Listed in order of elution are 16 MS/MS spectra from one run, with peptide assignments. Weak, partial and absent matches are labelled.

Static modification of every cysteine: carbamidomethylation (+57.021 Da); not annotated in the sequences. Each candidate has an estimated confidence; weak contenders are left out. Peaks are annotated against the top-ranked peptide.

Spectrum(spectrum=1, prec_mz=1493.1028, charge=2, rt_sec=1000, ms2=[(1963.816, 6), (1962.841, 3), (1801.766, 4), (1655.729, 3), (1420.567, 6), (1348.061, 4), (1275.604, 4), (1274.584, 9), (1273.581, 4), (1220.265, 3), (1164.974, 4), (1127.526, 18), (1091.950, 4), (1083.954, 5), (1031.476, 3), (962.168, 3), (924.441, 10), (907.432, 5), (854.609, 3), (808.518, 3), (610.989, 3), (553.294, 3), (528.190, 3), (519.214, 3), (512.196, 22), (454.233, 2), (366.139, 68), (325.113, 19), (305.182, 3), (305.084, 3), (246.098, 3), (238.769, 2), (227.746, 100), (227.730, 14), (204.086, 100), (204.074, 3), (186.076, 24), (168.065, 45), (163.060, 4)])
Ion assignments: {"y3 +SAK": 305.182, "y5 +FT": 553.294, "b4": 519.214, "HexNAc-2H2O": 168.065, "HexNAc-H2O": 186.076, "HexNAc": 204.086, "HexHexNAc": 366.139, "HexHexNAcFuc": 512.196, "Hex2HexNAc": 528.190, "Y0": 924.441, "Y1": 1127.526, "Y1+Fuc": 1273.581}
Candidate: EQNFTSAK plus an N-glycan near 2061 Da; its composition is open
Conf.: 90%

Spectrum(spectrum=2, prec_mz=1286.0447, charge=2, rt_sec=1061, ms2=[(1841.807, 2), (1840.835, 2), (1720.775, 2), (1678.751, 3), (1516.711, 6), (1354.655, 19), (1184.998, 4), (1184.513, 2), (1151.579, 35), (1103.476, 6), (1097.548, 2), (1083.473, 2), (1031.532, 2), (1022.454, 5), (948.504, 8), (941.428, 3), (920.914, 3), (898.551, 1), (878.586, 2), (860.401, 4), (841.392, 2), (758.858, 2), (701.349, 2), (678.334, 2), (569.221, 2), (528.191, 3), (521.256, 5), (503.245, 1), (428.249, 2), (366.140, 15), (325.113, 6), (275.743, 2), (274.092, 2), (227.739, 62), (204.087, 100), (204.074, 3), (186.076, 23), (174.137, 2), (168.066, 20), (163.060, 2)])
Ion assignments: {"y5": 521.256, "b4": 428.249, "b7 +SDA": 701.349, "y5-H2O": 503.245, "HexNAc-2H2O": 168.066, "HexNAc-H2O": 186.076, "HexNAc": 204.087, "HexHexNAc": 366.140, "Hex2HexNAc": 528.191, "Y3++": 758.858, "Y5++": 920.914, "Y0": 948.504, "Y1": 1151.579, "Y2": 1354.655, "Y3": 1516.711, "Y4": 1678.751, "Y5": 1840.835}
Candidate: ITN[Glycan:HexNAc4Hex5]VSDATK
Conf.: 90%

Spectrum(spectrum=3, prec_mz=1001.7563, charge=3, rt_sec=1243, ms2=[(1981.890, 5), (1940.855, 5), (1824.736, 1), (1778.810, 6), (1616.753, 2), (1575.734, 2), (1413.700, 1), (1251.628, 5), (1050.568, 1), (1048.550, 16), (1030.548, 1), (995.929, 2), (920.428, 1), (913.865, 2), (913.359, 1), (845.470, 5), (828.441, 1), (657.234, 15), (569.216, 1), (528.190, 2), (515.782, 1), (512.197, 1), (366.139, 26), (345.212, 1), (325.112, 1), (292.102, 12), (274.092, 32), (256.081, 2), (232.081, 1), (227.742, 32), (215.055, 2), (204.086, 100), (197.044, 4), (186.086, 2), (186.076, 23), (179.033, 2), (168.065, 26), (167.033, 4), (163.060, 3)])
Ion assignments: no assignments
Candidate: none found

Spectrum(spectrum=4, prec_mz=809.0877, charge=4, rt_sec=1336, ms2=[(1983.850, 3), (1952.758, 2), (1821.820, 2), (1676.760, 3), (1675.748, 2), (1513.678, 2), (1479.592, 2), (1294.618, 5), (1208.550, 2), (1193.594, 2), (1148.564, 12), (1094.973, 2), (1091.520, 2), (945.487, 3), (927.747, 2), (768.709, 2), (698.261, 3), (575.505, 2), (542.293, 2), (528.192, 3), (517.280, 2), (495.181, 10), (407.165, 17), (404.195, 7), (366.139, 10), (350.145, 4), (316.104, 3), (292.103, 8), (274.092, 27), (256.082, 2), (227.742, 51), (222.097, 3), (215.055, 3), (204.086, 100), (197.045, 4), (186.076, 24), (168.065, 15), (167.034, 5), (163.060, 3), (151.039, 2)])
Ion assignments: {"y3 +PCK": 404.195, "y4 +L": 517.280, "b6": 542.293, "HexNAc-2H2O": 168.065, "HexNAc-H2O": 186.076, "HexNAc": 204.086, "NeuAc-H2O": 274.092, "NeuAc": 292.103, "HexHexNAc": 366.139, "Hex2HexNAc": 528.192, "Y0": 945.487, "Y1": 1148.564, "Y1+Fuc": 1294.618, "Y3": 1513.678, "Y4": 1675.748, "Y4 iso1": 1676.760}
Candidate: GGNVTLPCK plus an N-glycan near 2288 Da; its composition is open
Conf.: 90%

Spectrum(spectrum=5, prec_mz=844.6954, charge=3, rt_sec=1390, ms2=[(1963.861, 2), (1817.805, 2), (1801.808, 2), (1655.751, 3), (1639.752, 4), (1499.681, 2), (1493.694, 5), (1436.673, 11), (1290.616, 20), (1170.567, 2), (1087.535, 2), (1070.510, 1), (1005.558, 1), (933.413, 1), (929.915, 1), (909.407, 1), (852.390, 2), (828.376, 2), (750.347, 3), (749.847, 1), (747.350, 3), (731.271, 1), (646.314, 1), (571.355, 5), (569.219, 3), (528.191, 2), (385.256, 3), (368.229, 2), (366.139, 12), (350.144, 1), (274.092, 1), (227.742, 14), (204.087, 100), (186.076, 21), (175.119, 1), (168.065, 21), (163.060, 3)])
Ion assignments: {"y1 +R": 175.119, "y3 +PL": 385.256, "y5 +SV": 571.355, "y3-NH3": 368.229, "HexNAc-2H2O": 168.065, "HexNAc-H2O": 186.076, "HexNAc": 204.087, "HexHexNAc": 366.139, "Hex2HexNAc": 528.191, "Y2++": 747.350, "Y3++": 828.376, "Y4++": 909.407, "Y0": 1087.535, "Y1": 1290.616, "Y1+Fuc": 1436.673, "Y2": 1493.694, "Y2+Fuc": 1639.752, "Y3": 1655.751, "Y4": 1817.805}
Candidate: DN[Glycan:HexNAc4Hex3Fuc1]ATDSVPLR
Conf.: 90%

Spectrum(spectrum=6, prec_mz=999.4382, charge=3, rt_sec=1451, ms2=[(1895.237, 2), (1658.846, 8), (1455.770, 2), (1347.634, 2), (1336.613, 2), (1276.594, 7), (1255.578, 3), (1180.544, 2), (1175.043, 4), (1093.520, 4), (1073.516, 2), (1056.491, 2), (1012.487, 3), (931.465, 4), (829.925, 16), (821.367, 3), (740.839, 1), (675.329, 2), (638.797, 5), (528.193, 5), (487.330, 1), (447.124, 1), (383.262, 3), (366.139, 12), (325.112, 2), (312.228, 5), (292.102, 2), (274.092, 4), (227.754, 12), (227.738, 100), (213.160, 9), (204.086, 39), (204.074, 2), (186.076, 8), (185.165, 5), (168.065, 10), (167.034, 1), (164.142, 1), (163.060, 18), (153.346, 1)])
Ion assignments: {"y10": 1073.516, "b2 +VL": 213.160, "b3 +V": 312.228, "b4 +A": 383.262, "y10-NH3": 1056.491, "a2": 185.165, "HexNAc-2H2O": 168.065, "HexNAc-H2O": 186.076, "HexNAc": 204.086, "HexHexNAc": 366.139, "Hex2HexNAc": 528.193, "Y3+++": 675.329, "Y1++": 829.925, "Y2++": 931.465, "Y3++": 1012.487, "Y4++": 1093.520, "Y0": 1455.770, "Y1": 1658.846}
Candidate: VLVAPPSEEANTTK carrying about 1541 Da of N-glycan of unsettled composition
Conf.: 90%

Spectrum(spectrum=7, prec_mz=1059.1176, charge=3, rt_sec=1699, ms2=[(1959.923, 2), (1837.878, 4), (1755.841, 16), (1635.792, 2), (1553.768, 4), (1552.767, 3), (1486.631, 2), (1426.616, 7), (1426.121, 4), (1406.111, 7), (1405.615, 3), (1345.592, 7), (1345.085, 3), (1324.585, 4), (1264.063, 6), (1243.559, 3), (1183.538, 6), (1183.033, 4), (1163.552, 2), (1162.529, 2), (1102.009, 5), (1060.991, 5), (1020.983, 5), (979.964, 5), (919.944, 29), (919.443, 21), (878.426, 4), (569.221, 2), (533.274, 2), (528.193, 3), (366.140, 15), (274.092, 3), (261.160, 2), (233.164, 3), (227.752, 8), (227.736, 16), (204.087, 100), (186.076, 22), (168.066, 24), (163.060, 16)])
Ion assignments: no assignments
Candidate: unassigned

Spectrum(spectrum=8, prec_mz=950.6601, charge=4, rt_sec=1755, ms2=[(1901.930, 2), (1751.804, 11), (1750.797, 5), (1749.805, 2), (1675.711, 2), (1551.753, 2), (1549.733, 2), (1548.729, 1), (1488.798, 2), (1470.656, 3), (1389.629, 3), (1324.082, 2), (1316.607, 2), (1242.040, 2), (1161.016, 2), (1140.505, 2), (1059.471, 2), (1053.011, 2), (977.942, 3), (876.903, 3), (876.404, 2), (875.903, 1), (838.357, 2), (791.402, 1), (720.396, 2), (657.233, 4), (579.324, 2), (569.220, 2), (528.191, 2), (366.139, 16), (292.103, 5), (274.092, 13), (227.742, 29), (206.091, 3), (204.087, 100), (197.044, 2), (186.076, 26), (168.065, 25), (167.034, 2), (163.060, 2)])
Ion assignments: no assignments
Candidate: no reliable match

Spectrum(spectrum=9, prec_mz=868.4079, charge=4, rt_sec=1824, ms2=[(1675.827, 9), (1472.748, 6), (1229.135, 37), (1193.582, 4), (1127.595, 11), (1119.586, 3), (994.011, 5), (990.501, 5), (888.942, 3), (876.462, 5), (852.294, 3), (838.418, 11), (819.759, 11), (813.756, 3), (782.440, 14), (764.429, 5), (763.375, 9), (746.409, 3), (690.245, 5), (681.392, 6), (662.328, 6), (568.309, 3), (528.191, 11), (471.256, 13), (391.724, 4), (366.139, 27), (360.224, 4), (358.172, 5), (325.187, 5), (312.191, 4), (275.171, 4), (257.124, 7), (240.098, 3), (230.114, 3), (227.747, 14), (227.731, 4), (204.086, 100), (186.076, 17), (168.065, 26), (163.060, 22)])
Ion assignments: {"y2 +QK": 275.171, "y5 +CQV": 662.328, "y6 +T": 763.375, "y7 +L": 876.462, "y8 +N": 990.501, "y13": 1472.748, "b4": 471.256, "b5 +P": 568.309, "b6 +L": 681.392, "b7 +T": 782.440, "b3-H2O": 325.187, "b7-H2O": 764.429, "HexNAc-2H2O": 168.065, "HexNAc-H2O": 186.076, "HexNAc": 204.086, "HexHexNAc": 366.139, "Hex2HexNAc": 528.191, "Y1+++": 819.759, "Y0++": 1127.595, "Y1++": 1229.135, "TQ internal": 230.114, "QQ internal": 257.124, "PLT internal": 312.191, "TQQ internal": 358.172}
Candidate: ITQQPLTPASQVN[Glycan:HexNAc2Hex5]LTCQVQK
Conf.: 90%

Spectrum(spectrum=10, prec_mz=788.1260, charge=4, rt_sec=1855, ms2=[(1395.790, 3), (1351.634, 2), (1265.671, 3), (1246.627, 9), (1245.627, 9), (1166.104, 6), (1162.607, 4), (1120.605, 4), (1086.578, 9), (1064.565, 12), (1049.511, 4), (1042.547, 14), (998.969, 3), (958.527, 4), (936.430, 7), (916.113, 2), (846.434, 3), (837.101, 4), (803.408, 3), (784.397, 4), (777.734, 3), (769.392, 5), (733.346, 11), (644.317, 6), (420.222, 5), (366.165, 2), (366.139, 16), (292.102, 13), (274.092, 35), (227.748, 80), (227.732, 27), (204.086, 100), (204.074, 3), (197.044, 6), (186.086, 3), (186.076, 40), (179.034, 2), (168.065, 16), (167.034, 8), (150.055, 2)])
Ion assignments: no assignments
Candidate: unknown

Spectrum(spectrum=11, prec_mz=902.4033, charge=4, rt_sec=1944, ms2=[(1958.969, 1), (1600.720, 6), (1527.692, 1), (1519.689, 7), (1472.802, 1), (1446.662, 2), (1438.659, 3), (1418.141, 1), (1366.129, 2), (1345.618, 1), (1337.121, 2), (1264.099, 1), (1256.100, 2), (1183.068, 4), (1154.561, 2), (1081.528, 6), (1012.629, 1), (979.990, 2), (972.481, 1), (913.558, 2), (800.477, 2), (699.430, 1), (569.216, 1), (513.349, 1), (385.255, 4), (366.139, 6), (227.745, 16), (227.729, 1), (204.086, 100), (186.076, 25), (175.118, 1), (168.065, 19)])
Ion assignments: {"y1 +R": 175.118, "y3 +PL": 385.255, "y4 +K": 513.349, "y5 +W": 699.430, "y6 +T": 800.477, "y7 +I": 913.558, "y8 +V": 1012.629, "y12": 1472.802, "HexNAc-2H2O": 168.065, "HexNAc-H2O": 186.076, "HexNAc": 204.086, "HexHexNAc": 366.139, "Y0++": 979.990, "Y1++": 1081.528, "Y1+Fuc++": 1154.561, "Y2++": 1183.068, "Y2+Fuc++": 1256.100, "Y3++": 1264.099, "Y0": 1958.969}
Candidate: GEGN[Glycan:HexNAc5Hex3Fuc1]ETNNMVITWKPLR
Conf.: 90%

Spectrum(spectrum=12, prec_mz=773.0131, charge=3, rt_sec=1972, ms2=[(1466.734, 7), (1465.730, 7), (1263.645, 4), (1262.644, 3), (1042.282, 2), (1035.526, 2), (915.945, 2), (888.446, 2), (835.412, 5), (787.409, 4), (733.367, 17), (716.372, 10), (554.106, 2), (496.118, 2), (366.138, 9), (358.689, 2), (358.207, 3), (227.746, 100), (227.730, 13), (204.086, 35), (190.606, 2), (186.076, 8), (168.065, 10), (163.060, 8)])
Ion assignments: {"y3 +PNK": 358.207, "y6 +PFN": 716.372, "y6++": 358.689, "y7 +A": 787.409, "y9 +FT": 1035.526, "HexNAc-2H2O": 168.065, "HexNAc-H2O": 186.076, "HexNAc": 204.086, "HexHexNAc": 366.138, "Y1++": 733.367, "Y0": 1262.644, "Y1": 1465.730, "Y0 iso1": 1263.645, "Y1 iso1": 1466.734}
Candidate: IN[Glycan:HexNAc2Hex4]FTAPFNPNK
Conf.: 90%

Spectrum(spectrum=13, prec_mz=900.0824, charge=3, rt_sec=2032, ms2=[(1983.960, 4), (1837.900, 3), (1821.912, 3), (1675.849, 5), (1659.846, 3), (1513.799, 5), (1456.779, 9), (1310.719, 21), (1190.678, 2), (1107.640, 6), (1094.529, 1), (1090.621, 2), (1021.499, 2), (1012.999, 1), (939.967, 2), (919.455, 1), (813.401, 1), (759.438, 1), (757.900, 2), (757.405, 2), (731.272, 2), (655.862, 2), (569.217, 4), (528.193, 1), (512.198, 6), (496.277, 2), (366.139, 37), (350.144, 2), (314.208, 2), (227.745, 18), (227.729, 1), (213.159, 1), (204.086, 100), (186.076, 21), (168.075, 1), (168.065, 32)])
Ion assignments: {"y4": 496.277, "b2 +VL": 213.159, "b3 +T": 314.208, "b7": 759.438, "HexNAc-2H2O": 168.065, "HexNAc-H2O": 186.076, "HexNAc": 204.086, "HexHexNAc": 366.139, "HexHexNAcFuc": 512.198, "Hex2HexNAc": 528.193, "Y1++": 655.862, "Y2++": 757.405, "Y4++": 919.455, "Y0": 1107.640, "Y1": 1310.719, "Y1+Fuc": 1456.779, "Y2": 1513.799, "Y2+Fuc": 1659.846, "Y3": 1675.849, "Y4": 1837.900, "Y2++ iso1": 757.900}
Candidate: VLTLANFTTK, glycosylated (about 1591 Da of glycan, composition uncertain)
Conf.: 90%

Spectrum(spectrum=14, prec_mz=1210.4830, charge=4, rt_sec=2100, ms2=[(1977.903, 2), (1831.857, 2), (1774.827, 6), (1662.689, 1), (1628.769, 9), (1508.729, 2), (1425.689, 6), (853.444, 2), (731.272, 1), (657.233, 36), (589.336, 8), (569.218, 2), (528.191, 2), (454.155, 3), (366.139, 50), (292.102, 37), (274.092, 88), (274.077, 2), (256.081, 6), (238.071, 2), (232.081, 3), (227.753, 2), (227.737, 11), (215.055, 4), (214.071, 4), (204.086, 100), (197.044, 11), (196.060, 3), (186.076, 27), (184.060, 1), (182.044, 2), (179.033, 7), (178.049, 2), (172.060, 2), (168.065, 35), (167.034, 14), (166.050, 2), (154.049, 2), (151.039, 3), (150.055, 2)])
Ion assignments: no assignments
Candidate: no reliable match

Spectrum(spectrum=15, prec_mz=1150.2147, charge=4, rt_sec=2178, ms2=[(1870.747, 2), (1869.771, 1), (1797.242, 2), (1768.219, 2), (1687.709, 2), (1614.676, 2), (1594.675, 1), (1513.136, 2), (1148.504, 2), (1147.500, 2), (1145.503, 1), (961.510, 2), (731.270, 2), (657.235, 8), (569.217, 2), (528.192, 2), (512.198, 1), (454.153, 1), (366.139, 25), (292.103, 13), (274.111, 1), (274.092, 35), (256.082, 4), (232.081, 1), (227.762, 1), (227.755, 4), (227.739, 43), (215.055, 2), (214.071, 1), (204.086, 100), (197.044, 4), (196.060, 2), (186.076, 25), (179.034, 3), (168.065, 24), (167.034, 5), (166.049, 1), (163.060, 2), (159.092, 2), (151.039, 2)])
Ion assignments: no assignments
Candidate: unassigned

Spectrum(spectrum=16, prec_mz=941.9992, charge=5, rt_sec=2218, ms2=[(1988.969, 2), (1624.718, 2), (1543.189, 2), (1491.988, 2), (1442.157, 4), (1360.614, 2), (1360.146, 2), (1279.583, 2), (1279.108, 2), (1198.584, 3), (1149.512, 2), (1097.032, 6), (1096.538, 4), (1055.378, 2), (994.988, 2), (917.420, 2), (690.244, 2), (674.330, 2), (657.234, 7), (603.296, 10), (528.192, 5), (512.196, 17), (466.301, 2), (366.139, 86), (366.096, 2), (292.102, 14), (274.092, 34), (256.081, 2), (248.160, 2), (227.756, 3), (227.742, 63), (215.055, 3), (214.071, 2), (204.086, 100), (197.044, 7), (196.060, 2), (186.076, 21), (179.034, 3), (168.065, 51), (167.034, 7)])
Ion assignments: {"y2 +TK": 248.160, "y5 +PEE": 603.296, "y6 +A": 674.330, "y8 +NE": 917.420, "y10 +TM": 1149.512, "b5-H2O": 466.301, "HexNAc-2H2O": 168.065, "HexNAc-H2O": 186.076, "HexNAc": 204.086, "NeuAc-H2O": 274.092, "NeuAc": 292.102, "HexHexNAc": 366.139, "HexHexNAcFuc": 512.196, "Hex2HexNAc": 528.192, "HexHexNAcNeuAc": 657.234, "Y0++": 994.988, "Y1++": 1096.538, "Y3++": 1279.108, "Y4++": 1360.146, "Y0": 1988.969, "Y1++ iso1": 1097.032}
Candidate: AVISLLN[Glycan:HexNAc5Hex6Fuc1NeuAc2]ETMNEAPEETK selected as M+1
Conf.: 90%

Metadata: Digestion: trypsin. For these spectra the fragmentation method was HCD.